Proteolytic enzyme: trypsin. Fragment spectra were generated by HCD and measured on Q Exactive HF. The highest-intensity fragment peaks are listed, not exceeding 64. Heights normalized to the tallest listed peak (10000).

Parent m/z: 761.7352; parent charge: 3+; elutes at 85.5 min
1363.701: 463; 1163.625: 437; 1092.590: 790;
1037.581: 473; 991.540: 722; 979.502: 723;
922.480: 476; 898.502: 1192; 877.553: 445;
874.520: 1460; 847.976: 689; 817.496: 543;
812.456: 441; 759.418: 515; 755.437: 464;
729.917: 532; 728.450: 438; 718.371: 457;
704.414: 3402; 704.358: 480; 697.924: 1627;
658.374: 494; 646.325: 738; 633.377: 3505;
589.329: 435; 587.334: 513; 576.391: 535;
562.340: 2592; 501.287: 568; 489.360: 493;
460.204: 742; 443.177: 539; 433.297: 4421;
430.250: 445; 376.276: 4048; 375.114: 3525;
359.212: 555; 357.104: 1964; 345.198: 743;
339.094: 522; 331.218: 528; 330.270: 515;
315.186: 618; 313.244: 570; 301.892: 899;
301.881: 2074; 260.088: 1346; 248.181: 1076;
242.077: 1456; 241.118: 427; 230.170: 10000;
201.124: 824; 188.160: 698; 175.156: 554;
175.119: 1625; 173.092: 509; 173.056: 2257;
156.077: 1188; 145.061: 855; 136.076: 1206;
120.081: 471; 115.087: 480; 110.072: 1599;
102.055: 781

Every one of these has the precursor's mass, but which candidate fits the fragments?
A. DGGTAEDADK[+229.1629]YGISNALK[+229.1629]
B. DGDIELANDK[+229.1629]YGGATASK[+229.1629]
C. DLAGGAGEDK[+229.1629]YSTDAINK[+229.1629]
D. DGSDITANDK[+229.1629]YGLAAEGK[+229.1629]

Answer: D

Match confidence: high
What each peak is: imm. E 102.055, imm. Y 136.076, a2 145.061, b2 173.056, internal TA 173.092, cleaved tag 230.170, b3-H2O 242.077, b3 260.088, b4-H2O 357.104, b4 375.114, y1 376.276, y2 433.297, y3 562.340, internal NDK[+229.1629] 587.334, y4 633.377, internal ANDK[+229.1629] 658.374, y9²⁺ 697.924, y5 704.414, y10²⁺ 755.437, y11²⁺ 812.456, y6 817.496, y12²⁺ 847.976, y7 874.520, y13²⁺ 898.502, y8 1037.581